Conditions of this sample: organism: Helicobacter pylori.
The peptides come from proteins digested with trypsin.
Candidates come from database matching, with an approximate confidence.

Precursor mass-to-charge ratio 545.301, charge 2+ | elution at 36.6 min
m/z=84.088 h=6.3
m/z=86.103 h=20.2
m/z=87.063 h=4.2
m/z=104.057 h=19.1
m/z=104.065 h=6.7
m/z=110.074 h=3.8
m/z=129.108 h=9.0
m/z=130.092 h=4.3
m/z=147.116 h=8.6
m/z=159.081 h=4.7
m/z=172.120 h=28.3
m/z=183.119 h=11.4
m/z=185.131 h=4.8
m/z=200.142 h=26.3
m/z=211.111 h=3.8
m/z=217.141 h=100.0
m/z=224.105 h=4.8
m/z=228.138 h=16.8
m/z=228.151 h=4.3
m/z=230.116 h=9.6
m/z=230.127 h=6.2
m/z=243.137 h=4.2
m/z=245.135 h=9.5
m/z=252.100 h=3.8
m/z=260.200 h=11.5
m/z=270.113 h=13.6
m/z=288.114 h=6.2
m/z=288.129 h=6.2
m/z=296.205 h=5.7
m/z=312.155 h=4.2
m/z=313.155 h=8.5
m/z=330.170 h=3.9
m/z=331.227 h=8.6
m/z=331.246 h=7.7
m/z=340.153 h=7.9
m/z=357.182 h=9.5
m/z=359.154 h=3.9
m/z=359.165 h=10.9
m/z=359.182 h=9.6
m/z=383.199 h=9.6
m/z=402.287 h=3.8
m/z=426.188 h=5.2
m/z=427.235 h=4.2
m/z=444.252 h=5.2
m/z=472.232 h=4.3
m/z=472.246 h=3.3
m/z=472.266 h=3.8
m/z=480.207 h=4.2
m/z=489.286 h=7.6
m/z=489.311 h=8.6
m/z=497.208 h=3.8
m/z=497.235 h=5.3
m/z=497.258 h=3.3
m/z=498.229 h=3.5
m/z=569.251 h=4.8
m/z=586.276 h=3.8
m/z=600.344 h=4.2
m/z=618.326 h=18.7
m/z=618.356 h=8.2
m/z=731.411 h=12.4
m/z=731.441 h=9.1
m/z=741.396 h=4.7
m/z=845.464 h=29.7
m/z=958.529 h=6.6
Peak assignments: 147.116: y1 +K; 260.200: y2 +L; 331.246: y3 +A; 402.287: y4 +A; 489.311: y5 +S; 618.356: y6 +E; 731.441: y7 +I; 245.135: b2 +ML; 359.182: b3 +N; 472.266: b4 +I; 129.108: y1-18; 130.092: y1-17; 600.344: y6-18; 104.057: a1; 217.141: a2; 230.116: internal SAA; 312.155: internal IES-18; 330.170: internal IES; 357.182: internal NIE; 359.165: internal ESAA
Proposed peptide: MLNIESAALK [50%] or MINIESAALK [50%]
Mass alone cannot separate the I and L versions.
Precursor neutral mass: 1088.587 Da